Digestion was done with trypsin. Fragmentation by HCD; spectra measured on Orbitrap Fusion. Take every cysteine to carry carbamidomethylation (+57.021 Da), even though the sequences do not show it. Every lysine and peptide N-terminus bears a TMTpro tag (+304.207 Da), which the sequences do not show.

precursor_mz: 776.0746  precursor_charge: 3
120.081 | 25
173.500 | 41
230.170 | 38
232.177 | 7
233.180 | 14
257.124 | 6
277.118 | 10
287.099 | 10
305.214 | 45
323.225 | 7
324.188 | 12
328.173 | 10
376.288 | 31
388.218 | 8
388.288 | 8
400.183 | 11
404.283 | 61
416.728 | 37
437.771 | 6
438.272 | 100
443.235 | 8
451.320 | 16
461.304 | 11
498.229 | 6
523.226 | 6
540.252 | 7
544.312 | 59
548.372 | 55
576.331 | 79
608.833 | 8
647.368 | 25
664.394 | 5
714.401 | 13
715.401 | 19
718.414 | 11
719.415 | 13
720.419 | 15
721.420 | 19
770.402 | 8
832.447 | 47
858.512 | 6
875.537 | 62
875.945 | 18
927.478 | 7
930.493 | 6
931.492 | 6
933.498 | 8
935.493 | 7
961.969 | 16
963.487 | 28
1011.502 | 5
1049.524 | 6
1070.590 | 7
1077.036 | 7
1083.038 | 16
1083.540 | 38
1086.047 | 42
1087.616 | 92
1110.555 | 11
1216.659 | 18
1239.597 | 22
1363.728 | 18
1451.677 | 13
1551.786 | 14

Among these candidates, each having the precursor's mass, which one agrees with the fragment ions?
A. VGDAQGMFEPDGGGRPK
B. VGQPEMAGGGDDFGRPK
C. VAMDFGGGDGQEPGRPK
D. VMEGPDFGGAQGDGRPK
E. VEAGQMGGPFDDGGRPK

A fits best.

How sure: very high
Peak annotations: 451.320 = y1, 548.372 = y2, 875.537 = y6, 438.272 = y6²⁺, 1087.616 = y8, 544.312 = y8²⁺, 1216.659 = y9, 608.833 = y9²⁺, 1363.728 = y10, 1551.786 = y12, 875.945 = y14²⁺, 961.969 = y16²⁺, 404.283 = b1, 461.304 = b2, 576.331 = b3, 647.368 = b4, 832.447 = b6, 963.487 = b7, 1110.555 = b8, 1239.597 = b9, 1451.677 = b11, 858.512 = y6-NH3, 1070.590 = y8-NH3, 376.288 = a1, 935.493 = a7, 770.402 = precursor-NH3³⁺, 257.124 = internal AQG, 277.118 = internal FE, 287.099 = internal DGGG, 328.173 = internal GGGR, 540.252 = internal PDGGGR, 120.081 = Imm-F, 305.214 = tag ion